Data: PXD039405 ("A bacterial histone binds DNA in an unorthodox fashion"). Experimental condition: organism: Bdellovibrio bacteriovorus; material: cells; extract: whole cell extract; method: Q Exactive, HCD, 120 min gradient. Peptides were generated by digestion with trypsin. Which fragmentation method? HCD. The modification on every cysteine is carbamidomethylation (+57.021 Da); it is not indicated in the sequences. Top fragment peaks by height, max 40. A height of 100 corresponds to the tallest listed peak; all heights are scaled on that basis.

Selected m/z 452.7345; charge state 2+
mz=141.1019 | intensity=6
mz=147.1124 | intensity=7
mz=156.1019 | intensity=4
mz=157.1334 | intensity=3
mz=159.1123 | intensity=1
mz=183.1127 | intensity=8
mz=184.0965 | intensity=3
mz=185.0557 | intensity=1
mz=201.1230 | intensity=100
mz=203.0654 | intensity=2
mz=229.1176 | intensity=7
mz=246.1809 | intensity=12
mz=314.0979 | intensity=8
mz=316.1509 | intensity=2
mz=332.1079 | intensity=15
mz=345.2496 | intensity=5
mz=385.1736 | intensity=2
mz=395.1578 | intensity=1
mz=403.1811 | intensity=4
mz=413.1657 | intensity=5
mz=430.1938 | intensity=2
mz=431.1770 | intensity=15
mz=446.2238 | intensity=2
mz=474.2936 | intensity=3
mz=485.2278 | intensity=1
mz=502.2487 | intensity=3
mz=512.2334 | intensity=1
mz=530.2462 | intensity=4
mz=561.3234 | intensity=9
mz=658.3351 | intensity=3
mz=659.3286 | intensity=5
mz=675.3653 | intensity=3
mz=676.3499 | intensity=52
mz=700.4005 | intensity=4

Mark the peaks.
y1 147.11
y4 474.29
y6 676.35
b2 229.12
b3 316.15
b4 431.18
y6-H2O 658.34
y6-NH3 659.33
b4-H2O 413.17
a2 201.12
a4 403.18
int. SD-H2O 185.06
int. SD 203.07

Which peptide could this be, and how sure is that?
DLSDLVDK
Estimated confidence: 90%